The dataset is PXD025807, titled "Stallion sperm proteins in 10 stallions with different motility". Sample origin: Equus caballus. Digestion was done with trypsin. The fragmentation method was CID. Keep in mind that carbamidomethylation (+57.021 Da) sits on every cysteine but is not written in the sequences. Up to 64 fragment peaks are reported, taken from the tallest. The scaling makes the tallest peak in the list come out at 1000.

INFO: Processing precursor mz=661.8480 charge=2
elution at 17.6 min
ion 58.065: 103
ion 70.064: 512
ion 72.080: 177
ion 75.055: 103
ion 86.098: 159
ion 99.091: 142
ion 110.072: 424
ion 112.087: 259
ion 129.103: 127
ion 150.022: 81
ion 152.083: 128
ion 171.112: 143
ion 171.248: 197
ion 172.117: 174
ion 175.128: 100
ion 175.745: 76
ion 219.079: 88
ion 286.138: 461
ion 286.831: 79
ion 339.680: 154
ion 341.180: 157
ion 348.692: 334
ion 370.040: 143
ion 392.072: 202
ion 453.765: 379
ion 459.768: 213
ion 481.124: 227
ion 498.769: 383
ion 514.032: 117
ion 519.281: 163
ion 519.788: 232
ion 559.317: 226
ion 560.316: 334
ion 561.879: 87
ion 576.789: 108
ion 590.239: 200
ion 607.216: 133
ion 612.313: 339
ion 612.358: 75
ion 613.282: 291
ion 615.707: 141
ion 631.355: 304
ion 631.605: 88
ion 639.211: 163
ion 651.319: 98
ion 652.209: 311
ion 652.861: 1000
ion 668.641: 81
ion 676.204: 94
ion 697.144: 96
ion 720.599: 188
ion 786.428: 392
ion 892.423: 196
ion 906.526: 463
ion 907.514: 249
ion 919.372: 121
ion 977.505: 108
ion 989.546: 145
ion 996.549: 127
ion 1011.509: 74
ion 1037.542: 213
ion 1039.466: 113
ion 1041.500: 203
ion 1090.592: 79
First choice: VADMPLHSPLSR
Estimated confidence: 0.99
Not ruled out: none in contention
Calculated monoisotopic mass: 1321.6813 Da | Precursor mass error: +0.1 ppm | Intensity explained: 33% | Bonds covered: 6 of 11 | Protein match: Sperm microtubule inner protein 10 (SPMIP10, A0A9L0TFL8) | Protein positions: 123-134 | Taxon: Equus caballus | Residues the ladder does not order: P5-L6, S8-R12
Fragment assignments:
559.32,y(5)
348.69,y(6)^2
906.53,y(8)
453.77,y(8)^2
1037.54,y(9)
519.28,y(9)^2
576.79,y(10)^2
612.31,y(11)^2
171.11,b(2)
286.14,b(3)
70.06,Imm-P
72.08,Imm-V
86.10,Imm-L/I
110.07,Imm-H
112.09,Imm-R-17